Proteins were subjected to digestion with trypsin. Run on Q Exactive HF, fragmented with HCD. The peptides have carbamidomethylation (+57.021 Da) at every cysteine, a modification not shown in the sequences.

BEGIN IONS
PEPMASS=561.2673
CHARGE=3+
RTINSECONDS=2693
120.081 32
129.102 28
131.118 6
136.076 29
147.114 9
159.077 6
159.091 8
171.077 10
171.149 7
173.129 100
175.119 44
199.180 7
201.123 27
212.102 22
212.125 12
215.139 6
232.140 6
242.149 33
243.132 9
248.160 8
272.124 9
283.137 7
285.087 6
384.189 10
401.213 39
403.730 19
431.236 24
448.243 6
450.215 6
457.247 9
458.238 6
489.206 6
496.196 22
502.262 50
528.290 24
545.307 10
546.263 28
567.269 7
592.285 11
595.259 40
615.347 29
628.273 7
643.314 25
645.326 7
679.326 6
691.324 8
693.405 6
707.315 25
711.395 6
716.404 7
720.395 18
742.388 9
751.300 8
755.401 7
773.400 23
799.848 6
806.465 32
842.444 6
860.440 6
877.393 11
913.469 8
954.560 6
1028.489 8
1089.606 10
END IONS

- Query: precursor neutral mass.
  Applying (m/z − 1.00728) × 3 yields 1680.780 Da.

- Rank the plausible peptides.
  IQCSFDASGTLTPER
Probability correct: 0.99

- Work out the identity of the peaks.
  120.081: immonium F, 175.119: y1, 242.149: b2, 384.189: y3-NH3, 401.213: y3, 457.247: y9-H2O²⁺, 489.206: b4, 502.262: y4, 615.347: y5, 716.404: y6, 751.300: b6, 755.401: y7-H2O, 773.400: y7, 842.444: y8-H2O, 860.440: y8, 913.469: y9-H2O, 1028.489: y10-H2O

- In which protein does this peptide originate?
  Olfactomedin-like protein 3 (OLFML3, Q9NRN5), residues 345 to 359.

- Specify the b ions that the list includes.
  b2, b4 and b6.